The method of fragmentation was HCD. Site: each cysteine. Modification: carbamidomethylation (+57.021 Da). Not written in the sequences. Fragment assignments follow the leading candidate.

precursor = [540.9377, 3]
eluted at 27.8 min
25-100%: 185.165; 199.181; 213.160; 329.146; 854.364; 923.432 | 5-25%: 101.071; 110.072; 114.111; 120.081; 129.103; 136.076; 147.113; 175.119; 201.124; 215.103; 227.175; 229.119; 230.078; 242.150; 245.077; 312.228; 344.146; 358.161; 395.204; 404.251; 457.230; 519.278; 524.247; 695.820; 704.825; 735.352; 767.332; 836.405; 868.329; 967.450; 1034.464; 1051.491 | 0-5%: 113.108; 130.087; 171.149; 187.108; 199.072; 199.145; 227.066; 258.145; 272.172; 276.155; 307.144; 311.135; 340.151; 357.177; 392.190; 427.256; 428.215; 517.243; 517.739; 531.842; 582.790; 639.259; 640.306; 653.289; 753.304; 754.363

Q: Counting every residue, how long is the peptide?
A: 14 residues long.

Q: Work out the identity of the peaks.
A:
101.071 → imm Q
129.103 → y1-H2O
130.087 → y1-NH3
147.113 → y1
185.165 → a2
201.124 → VE-CO internal
213.160 → b2
227.066 → ED-H2O internal
229.119 → VE internal
242.150 → LQ internal
245.077 → ED internal
258.145 → y2-H2O
276.155 → y2
340.151 → EDL-H2O internal
344.146 → VED internal
357.177 → DLQ internal
358.161 → EDL internal
404.251 → y3
457.230 → b4
517.243 → y9-H2O++
517.739 → y9-NH3++
519.278 → y4
582.790 → y10++
640.306 → y11++
695.820 → y12-H2O++
704.825 → y12++
735.352 → y6
754.363 → y13++
836.405 → y7
923.432 → y8
1034.464 → y9-NH3
1051.491 → y9

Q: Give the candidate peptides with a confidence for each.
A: IVEDLQSTSEDKEK
Match confidence: 0.99

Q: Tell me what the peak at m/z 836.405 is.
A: The peak at m/z 836.405 comes from y7, that is, the last 7 residues (TSEDKEK), charge 1+.

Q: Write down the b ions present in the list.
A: b2 and b4.

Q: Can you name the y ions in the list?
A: y1, y2, y3, y4, y6, y7, y8, y9, y10, y11, y12 and y13.